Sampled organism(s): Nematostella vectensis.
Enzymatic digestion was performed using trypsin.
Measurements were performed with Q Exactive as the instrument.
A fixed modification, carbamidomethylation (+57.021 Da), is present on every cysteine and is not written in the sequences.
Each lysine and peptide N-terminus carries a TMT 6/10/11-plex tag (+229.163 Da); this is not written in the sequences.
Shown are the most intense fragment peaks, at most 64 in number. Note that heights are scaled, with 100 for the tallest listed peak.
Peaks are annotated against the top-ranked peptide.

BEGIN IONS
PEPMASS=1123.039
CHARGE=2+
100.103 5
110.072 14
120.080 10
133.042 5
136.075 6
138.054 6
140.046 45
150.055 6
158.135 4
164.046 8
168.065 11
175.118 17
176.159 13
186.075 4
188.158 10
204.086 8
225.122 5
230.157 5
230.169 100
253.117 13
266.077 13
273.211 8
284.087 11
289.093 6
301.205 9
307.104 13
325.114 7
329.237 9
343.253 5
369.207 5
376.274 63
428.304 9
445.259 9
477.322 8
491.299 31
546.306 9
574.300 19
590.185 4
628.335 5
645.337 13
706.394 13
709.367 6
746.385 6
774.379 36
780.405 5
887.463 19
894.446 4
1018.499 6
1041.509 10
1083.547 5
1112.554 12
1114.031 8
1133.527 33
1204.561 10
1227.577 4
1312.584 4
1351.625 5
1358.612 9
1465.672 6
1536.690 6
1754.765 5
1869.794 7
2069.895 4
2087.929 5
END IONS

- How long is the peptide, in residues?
  Residue count: 16.

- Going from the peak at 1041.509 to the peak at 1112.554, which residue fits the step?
  The interval measures 71.045 and matches alanine (A), residue mass 71.037.

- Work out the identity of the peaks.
  120.080 F immonium | 230.169 intact tag | 273.211 a1 | 301.205 b1 | 376.274 y1 | 445.259 b3 | 491.299 y2 | 546.306 a4 | 574.300 b4 | 645.337 b5 | 709.367 y3 | 746.385 a6 | 774.379 b6 | 780.405 y4 | 887.463 b7 | 894.446 y5 | 1018.499 b8 | 1041.509 y6 | 1112.554 y7 | 1114.031 parent-18(2+) | 1133.527 b9 | 1204.561 b10 | 1227.577 y8 | 1351.625 b11 | 1358.612 y9 | 1465.672 b12 | 1754.765 b14 | 1869.794 b15

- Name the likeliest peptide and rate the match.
  - AGSEAEIMDAFNAW[+31.9898]DK	very likely

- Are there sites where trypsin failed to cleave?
  None present.

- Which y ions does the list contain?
  y1, y2, y3, y4, y5, y6, y7, y8 and y9.

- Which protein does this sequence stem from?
  EF-hand domain-containing protein (NEMVEDRAFT_v1g247005, A7SRU9), residues 75 to 90.